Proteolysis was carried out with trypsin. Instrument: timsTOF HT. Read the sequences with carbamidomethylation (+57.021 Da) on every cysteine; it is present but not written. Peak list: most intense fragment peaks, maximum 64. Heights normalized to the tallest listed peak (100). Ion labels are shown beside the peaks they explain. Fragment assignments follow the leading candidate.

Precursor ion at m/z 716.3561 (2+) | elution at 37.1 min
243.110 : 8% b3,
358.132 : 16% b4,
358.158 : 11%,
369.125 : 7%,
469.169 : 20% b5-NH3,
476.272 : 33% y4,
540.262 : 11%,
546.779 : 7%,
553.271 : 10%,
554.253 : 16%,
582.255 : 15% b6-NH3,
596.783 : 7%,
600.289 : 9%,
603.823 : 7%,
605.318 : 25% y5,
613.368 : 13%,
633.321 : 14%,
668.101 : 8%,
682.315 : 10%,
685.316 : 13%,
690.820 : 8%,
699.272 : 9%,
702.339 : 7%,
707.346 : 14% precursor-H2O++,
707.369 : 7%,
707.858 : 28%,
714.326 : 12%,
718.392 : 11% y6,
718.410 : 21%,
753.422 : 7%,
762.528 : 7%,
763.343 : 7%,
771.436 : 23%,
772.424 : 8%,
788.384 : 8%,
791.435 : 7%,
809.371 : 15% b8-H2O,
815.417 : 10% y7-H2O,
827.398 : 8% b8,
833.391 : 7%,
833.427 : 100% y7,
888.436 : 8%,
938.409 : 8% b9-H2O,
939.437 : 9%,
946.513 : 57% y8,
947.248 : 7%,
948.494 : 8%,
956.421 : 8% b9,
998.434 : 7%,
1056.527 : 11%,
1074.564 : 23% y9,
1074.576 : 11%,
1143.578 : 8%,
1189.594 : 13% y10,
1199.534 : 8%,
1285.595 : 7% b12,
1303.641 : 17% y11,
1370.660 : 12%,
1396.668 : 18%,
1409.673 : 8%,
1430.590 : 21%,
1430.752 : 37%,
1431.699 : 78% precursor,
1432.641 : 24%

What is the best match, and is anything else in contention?
AGNDQIDIESLEK (99%)